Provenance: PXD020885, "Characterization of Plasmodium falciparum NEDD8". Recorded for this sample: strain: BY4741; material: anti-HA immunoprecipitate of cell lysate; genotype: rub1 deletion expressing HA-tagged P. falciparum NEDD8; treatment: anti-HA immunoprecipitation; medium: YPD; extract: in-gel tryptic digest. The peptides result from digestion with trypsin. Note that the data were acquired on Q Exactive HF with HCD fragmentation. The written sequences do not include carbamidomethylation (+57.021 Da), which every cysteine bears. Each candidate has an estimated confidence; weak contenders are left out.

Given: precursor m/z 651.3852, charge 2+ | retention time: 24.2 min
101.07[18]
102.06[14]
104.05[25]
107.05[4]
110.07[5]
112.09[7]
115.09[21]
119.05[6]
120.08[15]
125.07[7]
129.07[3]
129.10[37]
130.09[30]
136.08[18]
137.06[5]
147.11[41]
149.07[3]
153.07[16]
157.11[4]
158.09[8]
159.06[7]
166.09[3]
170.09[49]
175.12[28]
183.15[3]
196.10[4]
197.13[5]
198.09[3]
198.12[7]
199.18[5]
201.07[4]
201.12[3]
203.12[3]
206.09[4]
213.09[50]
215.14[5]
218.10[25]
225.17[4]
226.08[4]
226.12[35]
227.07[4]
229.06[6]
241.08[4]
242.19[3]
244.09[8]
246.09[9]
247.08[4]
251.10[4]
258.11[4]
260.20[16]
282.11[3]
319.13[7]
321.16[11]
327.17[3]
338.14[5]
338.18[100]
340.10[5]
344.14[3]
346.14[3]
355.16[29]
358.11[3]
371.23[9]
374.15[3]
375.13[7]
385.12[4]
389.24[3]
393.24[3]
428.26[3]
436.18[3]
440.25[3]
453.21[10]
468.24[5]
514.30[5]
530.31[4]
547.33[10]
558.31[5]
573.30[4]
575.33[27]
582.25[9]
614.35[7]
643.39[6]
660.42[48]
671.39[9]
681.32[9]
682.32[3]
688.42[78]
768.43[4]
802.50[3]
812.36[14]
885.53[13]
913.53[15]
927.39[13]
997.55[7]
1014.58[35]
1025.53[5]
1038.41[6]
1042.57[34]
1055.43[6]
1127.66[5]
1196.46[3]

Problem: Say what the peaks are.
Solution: 147.11 y(1) +K; 260.20 y(2) +I; 389.24 y(3) +E; 614.35 y(5) +PQ; 428.26 b(4); 575.33 b(5) +F; 688.42 b(6) +L; 393.24 b(7) 2+ +P; 913.53 b(8) +Q; 1042.57 b(9) +E; 129.10 y(1)-H2O; 130.09 y(1)-NH3; 242.19 y(2)-H2O; 371.23 y(3)-H2O; 1127.66 y(10)-H2O; 558.31 b(5)-NH3; 671.39 b(6)-NH3; 547.33 a(5); 660.42 a(6); 885.53 a(8); 1014.58 a(9); 355.16 internal-PQE; 468.24 internal-LPQE; 101.07 immonium Q; 102.06 immonium E; 112.09 immonium R-NH3; 120.08 immonium F

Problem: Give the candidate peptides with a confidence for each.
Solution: RLTGFLPQEIK
Estimated probability: 99%

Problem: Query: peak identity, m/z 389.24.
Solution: It is y(3) at m/z 389.24: the last 3 residues (EIK), charge 1+.

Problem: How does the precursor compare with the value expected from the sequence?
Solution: From the calculated m/z, 651.3824, an error of +4.2 ppm follows.

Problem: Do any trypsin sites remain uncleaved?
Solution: missed=1; after R1.